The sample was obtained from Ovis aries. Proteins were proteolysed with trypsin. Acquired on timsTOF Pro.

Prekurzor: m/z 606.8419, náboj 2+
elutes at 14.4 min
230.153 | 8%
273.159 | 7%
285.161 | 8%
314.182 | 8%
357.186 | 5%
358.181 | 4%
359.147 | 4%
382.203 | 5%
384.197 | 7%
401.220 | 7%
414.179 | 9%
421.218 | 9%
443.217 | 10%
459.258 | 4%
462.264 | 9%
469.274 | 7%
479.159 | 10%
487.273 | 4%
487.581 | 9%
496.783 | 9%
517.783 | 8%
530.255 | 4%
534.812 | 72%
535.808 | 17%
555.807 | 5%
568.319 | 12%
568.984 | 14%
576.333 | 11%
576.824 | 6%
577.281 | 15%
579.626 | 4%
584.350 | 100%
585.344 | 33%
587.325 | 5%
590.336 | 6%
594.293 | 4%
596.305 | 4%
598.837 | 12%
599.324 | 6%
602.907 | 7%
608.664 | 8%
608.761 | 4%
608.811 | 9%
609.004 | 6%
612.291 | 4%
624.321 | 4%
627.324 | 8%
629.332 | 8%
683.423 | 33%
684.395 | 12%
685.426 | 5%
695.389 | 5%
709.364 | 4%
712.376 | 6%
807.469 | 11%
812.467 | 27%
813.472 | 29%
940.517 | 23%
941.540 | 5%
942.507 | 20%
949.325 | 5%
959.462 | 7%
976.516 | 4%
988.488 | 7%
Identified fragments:
mz,ion
584.350,y5
683.423,y6 +V
812.467,y7 +E
940.517,y8 +Q
534.812,y9^2 +K
273.159,b2 +[Carbamyl]-TK
401.220,b3 +Q
530.255,b4 +E
629.332,b5 +V
612.291,b5-17
709.364,b6-17
813.472,y7 iso1
Plausible peptides: {"[Carbamyl]-TKQEVPVNVR": "75%", "TK[Carbamyl]QEVPVNVR": "10%"}
The peaks do not settle the modification site.